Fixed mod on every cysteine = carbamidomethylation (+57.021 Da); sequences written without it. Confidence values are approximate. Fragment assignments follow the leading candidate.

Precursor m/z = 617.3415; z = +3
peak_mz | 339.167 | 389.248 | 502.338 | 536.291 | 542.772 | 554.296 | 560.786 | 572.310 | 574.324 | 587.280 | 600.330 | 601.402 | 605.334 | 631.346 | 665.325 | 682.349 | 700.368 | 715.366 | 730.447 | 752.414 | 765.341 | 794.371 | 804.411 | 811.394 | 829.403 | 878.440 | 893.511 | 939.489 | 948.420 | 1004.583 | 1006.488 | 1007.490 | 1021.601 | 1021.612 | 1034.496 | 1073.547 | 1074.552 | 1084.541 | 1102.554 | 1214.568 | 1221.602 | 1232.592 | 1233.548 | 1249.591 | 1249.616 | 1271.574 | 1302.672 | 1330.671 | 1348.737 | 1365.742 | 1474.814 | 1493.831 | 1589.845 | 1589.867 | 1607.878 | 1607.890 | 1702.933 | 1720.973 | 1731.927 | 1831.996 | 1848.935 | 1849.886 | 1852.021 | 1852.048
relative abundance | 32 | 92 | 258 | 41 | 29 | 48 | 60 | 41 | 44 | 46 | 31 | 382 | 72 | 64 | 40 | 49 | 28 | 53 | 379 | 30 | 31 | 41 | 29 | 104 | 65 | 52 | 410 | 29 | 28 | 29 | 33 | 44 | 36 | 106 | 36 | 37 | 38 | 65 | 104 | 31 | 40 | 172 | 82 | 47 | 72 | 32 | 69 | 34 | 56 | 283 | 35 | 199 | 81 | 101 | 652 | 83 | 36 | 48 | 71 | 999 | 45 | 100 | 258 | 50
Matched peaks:
mz,ion
389.248,y3 +LTR
502.338,y4 +L
601.402,y5 +V
730.447,y6 +E
893.511,y7 +Y
1021.601,y8 +K
1365.742,y11 +SQE
1493.831,y12 +K
1607.878,y13 +N
1720.973,y14 +I
574.324,y14^3
572.310,b5
700.368,b6 +Q
829.403,b7 +E
560.786,b9^2 +KY
1249.616,b10 +E
1004.583,y8-17
631.346,y10-17^2
1348.737,y11-17
1589.867,y13-18
1702.933,y14-18
339.167,b3-18
554.296,b5-18
682.349,b6-18
811.394,b7-18
939.489,b8-18
1102.554,b9-18
1232.592,b10-17
1330.671,b11-18
Top candidate: EINKSQEKYEVLLTR (0.50); EINKSQEKYEVILTR (0.50)
Mass alone cannot separate the I and L versions.

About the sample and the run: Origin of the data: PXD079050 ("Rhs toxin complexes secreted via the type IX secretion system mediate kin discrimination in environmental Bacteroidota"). This one is from Chryseobacterium nematophagum. Conditions of this sample: material: culture supernatant (secreted proteins); time: overnight culture; extract: TCA precipitation. Peptides were generated by digestion with trypsin. Instrument of acquisition: timsTOF HT.